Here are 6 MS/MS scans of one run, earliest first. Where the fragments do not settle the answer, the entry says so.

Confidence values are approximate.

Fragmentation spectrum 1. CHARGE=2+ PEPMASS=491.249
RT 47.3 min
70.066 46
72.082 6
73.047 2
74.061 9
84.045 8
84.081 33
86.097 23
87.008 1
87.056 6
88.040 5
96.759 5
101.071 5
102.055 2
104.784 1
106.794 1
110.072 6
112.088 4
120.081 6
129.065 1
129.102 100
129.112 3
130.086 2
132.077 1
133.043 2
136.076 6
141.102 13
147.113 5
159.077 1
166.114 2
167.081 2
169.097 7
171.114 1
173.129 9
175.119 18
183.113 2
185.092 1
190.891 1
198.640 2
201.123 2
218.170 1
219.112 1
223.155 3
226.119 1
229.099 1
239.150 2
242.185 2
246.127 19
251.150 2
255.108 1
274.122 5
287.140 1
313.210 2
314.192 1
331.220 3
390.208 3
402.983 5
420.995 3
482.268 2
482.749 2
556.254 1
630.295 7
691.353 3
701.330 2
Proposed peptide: unassigned

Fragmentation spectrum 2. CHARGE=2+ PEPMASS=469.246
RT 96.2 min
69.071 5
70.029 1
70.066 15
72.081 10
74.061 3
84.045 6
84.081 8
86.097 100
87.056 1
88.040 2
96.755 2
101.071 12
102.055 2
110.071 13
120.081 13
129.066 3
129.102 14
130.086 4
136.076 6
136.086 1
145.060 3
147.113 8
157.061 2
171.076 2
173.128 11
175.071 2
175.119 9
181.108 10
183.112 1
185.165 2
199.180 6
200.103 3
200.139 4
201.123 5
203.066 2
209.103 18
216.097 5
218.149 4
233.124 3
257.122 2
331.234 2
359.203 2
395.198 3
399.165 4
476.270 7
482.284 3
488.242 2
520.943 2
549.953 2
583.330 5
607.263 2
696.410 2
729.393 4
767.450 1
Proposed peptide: HAPWDIAK
Estimated confidence: less likely, 35%
Marked peaks: immonium P 70.066 | immonium K-NH3 84.081 | immonium L/I 86.097 | immonium D 88.040 | immonium H 110.071 | y1-H2O 129.102 | y1-NH3 130.086 | y1 147.113 | a2 181.108 | y2-H2O 200.139 | y2-NH3 201.123 | b2 209.103 | y2 218.149 | y3 331.234 | internal-PWD 399.165 | b5 607.263 | y6 729.393
Likely also present: ISGAQPSAITGHLR [z=3] - y1 175.119 | y4 482.284 | y5 583.330 | y6 696.410 | y7 767.450

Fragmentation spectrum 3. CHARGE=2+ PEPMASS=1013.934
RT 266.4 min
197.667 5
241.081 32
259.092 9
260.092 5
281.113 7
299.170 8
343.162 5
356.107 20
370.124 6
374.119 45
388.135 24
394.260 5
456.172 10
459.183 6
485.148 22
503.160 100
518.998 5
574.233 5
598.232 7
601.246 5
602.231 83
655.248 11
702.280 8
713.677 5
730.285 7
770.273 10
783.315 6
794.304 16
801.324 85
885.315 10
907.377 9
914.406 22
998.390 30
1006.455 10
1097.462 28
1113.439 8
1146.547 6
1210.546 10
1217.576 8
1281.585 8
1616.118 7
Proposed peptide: PSSC(+57.02)PKC(+57.02)GGTDIDYDQAR
Estimated confidence: about even, 60%
Marked peaks: b11++ 574.233 | y11 1210.546

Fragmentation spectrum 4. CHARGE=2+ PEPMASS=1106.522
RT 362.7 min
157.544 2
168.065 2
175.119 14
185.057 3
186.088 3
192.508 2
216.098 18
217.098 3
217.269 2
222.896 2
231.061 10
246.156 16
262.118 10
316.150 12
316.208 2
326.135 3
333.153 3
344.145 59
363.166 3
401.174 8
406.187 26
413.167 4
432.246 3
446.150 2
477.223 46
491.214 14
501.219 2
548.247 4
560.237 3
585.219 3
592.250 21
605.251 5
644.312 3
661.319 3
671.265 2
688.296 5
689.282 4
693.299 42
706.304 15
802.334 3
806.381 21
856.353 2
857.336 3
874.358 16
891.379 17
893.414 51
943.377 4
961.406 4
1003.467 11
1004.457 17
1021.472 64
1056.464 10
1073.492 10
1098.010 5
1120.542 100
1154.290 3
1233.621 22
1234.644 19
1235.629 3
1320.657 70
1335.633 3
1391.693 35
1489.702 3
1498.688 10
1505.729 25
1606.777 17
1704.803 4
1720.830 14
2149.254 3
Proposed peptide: none found

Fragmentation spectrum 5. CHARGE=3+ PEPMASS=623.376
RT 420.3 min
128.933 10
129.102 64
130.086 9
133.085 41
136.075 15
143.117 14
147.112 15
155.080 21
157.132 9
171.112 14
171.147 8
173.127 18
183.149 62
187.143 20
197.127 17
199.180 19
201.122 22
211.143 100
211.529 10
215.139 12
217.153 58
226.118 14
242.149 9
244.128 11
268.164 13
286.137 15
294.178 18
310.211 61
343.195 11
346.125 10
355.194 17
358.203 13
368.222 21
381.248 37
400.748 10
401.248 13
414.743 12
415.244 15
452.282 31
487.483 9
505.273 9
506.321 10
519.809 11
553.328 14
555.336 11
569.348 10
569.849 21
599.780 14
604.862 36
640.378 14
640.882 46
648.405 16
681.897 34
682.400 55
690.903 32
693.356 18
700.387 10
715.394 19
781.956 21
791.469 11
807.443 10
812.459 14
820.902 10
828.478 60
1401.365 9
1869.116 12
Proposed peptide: unidentified

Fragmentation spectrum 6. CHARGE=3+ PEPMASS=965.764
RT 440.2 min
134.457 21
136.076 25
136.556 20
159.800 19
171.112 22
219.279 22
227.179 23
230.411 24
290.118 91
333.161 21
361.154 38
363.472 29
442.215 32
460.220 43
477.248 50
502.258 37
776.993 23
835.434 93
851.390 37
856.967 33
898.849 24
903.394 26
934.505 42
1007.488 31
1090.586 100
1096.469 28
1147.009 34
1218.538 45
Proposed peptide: TGMAVAATLC(+57.02)INDEGDMHGVSTADC(+57.02)AVK at M+1
Estimated confidence: highly likely, 90%
Marked peaks: b3 290.118 | a4 333.161 | b4 361.154 | b5-H2O 442.215 | b5 460.220 | y4 477.248 | y8 851.390 | y10 1007.488 | y20++ 1096.469 | y21++ 1147.009

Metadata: The biological material was derived from Trichoplax sp. H2. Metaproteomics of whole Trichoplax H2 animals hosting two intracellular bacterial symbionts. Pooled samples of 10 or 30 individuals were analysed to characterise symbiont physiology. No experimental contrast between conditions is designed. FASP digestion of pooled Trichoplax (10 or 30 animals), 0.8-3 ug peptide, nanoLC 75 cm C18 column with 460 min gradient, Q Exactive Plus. The sample: material: whole animals. enzyme=trypsin. Spectra were acquired by HCD fragmentation.